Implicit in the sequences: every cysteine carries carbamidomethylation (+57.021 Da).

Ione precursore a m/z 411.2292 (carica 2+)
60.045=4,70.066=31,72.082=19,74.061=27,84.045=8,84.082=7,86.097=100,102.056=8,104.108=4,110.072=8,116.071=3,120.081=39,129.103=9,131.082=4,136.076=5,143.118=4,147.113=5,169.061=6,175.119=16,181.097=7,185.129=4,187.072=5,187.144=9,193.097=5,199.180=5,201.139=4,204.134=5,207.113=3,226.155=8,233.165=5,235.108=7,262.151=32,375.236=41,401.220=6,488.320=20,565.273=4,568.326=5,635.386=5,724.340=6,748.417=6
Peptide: EGFLLSR 0.99
Elemental formula: C37H60N10O11; Precursor error: -0.6 ppm; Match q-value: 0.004; Precursor neutral mass: 820.444 Da
Matched peaks:
60.045=4 "S immonium",70.066=31 "unassigned",72.082=19 "unassigned",74.061=27 "unassigned",84.045=8 "E-H2O immonium",84.082=7 "unassigned",86.097=100 "L/I immonium",102.056=8 "a1",104.108=4 "unassigned",110.072=8 "unassigned",116.071=3 "unassigned",120.081=39 "F immonium",129.103=9 "unassigned",131.082=4 "unassigned",136.076=5 "unassigned",143.118=4 "unassigned",147.113=5 "unassigned",169.061=6 "b2-H2O",175.119=16 "y1",181.097=7 "unassigned",185.129=4 "unassigned",187.072=5 "b2",187.144=9 "unassigned",193.097=5 "unassigned",199.180=5 "unassigned",201.139=4 "unassigned",204.134=5 "unassigned",207.113=3 "unassigned",226.155=8 "unassigned",233.165=5 "unassigned",235.108=7 "unassigned",262.151=32 "y2",375.236=41 "y3",401.220=6 "unassigned",488.320=20 "y4",565.273=4 "unassigned",568.326=5 "unassigned",635.386=5 "y5",724.340=6 "unassigned",748.417=6 "unassigned"

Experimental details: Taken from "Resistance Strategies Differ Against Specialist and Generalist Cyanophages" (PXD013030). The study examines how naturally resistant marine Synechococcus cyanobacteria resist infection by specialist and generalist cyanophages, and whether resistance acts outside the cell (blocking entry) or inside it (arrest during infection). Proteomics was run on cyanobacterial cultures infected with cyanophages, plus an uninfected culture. Sample conditions: organism: Synechococcus; treatment: cyanophage infection. Proteins were proteolysed with trypsin. Fragmentation: HCD; instrument: Q Exactive.